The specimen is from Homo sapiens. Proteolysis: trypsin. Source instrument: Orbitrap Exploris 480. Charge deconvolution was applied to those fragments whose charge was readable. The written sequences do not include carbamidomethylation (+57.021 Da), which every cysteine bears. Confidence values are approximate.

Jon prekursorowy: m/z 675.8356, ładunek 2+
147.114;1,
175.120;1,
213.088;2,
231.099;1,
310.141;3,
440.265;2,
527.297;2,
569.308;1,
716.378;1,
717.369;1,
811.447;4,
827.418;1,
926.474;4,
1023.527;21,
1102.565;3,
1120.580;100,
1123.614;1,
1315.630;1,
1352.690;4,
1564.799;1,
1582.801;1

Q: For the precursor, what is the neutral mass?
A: Mass (neutral) 1349.657 Da, computed as (m/z − 1.00728) × 2.

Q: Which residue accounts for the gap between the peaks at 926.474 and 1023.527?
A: The gap is 97.053, which matches proline (P), residue mass 97.053.

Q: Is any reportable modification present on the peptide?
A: Yes. The peptide carries the following: deamidation on N5.

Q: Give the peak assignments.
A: y11 at 1120.580, y10 at 1023.527, y8 at 811.447, y9 at 926.474, b3-18 at 310.141, y11-18 at 1102.565, y4 at 440.265, y5 at 527.297, b2-18 at 213.088, b2 at 231.099, y1 at 175.120

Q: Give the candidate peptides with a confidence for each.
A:
1) ETPPN(+0.98)GNLSPAPR (99%)

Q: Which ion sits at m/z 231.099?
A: At m/z 231.099 the ion is b2, which denotes the first 2 residues (ET), charge 1+.

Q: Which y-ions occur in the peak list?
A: y1, y4, y5, y8, y9, y10 and y11.

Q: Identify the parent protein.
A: Protein PRRC2A (PRRC2A, P48634), residues 996 to 1008.